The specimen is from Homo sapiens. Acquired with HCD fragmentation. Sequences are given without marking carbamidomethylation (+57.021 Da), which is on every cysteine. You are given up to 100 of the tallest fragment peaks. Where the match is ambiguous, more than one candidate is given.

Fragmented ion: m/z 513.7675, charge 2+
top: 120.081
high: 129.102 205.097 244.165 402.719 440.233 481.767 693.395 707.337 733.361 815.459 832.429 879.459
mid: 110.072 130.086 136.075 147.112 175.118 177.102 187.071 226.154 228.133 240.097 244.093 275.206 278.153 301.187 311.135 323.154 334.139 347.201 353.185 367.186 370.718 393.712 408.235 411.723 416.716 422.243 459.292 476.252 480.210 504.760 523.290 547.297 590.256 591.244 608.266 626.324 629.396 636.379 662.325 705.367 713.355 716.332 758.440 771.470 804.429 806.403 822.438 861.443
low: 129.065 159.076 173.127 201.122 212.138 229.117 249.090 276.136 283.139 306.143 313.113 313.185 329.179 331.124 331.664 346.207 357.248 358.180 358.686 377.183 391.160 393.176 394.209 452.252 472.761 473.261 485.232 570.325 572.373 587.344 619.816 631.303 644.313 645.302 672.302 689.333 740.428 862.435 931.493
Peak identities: y(1) +K at 147.11 | y(2) +K at 275.21 | y(3) +M[Oxidation] at 422.24 | y(4) +T at 523.29 | y(5) +L at 636.38 | y(6) +G at 693.40 | y(6)++ at 347.20 | y(7) +E at 822.44 | y(7)++ at 411.72 | y(8) +G at 879.46 | y(8)++ at 440.23 | b(2) +FG at 205.10 | b(3) +E at 334.14 | b(4) +G at 391.16 | y(1)-H2O at 129.10 | y(1)-NH3 at 130.09 | y(4)-CH4SO at 459.29 | y(5)-CH4SO at 572.37 | y(6)-CH4SO at 629.40 | y(7)-CH4SO at 758.44 | y(7)-H2O at 804.43 | y(7)-H2O++ at 402.72 | y(8)-CH4SO at 815.46 | y(8)-H2O at 861.44 | y(8)-NH3 at 862.44 | y(8)-CH4SO++ at 408.24 | a(2) at 177.10 | a(3) at 306.14 | p-CH4SO++ at 481.77 | p-H2O++ at 504.76 | internal-GE-CO at 159.08 | internal-GE at 187.07 | internal-GEG at 244.09 | internal-TM[Oxidation] at 249.09 | internal-M[Oxidation]K at 276.14 | internal-TM[Oxidation]K at 377.18 | imm F at 120.08
Likeliest peptide: FGEGLTM[Oxidation]KK
Probability correct: 99%
Chemical formula: C45H75N11O14S | Calculated mass: 1025.5216 Da | Precursor mass error: -1.1 ppm | From protein: Tetratricopeptide repeat protein 7A (TTC7A, Q9ULT0)